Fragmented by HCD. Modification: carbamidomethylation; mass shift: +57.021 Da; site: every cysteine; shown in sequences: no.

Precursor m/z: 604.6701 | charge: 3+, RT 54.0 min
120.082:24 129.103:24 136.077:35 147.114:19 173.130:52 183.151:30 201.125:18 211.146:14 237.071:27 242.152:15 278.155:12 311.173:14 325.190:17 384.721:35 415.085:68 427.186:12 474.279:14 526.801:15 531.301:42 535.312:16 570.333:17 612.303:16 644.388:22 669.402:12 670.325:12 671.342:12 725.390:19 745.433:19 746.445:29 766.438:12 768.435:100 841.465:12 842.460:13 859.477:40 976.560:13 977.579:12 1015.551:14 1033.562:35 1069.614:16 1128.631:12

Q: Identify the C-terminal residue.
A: Residue: lysine (K).

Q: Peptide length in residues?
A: It contains 17 residues.

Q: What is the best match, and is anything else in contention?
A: QSIDVSLPLNTLGPVMK (0.99)

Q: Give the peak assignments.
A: y1-18 at 129.10 | y1 at 147.11 | y2 at 278.16 | b3-18 at 311.17 | int(PLN) at 325.19 | b4-17 at 427.19 | y4 at 474.28 | y10-17^2+ at 526.80 | y5 at 531.30 | y10^2+ at 535.31 | b6-18 at 612.30 | y6 at 644.39 | b7-18 at 725.39 | y7 at 745.43 | y8-18 at 841.47 | y8 at 859.48 | y10 at 1069.61